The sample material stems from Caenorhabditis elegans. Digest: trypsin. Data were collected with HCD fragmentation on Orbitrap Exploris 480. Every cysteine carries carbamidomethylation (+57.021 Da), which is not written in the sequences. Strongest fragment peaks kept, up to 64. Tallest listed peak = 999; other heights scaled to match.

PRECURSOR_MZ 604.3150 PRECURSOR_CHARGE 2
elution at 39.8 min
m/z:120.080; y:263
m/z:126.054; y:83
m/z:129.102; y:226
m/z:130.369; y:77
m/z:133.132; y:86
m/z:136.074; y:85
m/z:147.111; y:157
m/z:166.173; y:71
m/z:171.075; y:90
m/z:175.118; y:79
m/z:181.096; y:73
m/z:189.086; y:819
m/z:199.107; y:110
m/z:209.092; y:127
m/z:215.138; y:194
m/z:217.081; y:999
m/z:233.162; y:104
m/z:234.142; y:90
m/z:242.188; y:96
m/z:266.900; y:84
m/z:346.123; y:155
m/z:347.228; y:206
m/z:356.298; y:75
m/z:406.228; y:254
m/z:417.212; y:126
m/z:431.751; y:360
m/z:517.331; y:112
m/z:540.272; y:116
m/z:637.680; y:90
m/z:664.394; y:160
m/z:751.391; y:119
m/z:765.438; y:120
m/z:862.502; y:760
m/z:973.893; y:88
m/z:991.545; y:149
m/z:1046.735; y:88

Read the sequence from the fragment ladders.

Precursor m/z = 604.3150, charge = 2+, neutral mass = 1206.615 Da.

y series read C-terminus first; origin at water plus a proton (19.018):
y1 147.111: +128.093 = K
y2 234.142: +87.031 = S
y3 347.228: +113.086 = L/I
y5 517.331: +170.103 = a gap consistent with A + V, or G + L/I
y6 664.394: +147.063 = F
y7 765.438: +101.044 = T
y8 862.502: +97.064 = P
y9 991.545: +129.043 = E
Gap from the last y ion to MH+: 216.08 = a gap consistent with D + T, or E + S

The b ladder begins at 1.007 (a proton) and is read from the N-terminus:
b2 217.081: +216.074 = a gap consistent with D + T, or E + S
b3 346.123: +129.042 = E

These steps get as far as [216.074 Da]EPTF[170.103 Da]LSK, leaving the gaps open. Each L may be isoleucine.

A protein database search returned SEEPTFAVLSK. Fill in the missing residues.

216.074 = SE (calculated 216.075)
170.103 = AV (calculated 170.106)
Total: 1206.613 Da calculated, 1206.615 Da from the precursor.

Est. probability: 99%
Fragment ions: {"120.080": "F immonium", "129.102": "y1-H2O", "147.111": "y1", "181.096": "internal-PT-H2O", "189.086": "a2", "199.107": "internal-PT", "217.081": "b2", "234.142": "y2", "346.123": "b3", "347.228": "y3", "417.212": "internal-PTFA", "431.751": "y8^2", "517.331": "y5", "664.394": "y6", "765.438": "y7", "862.502": "y8", "991.545": "y9"}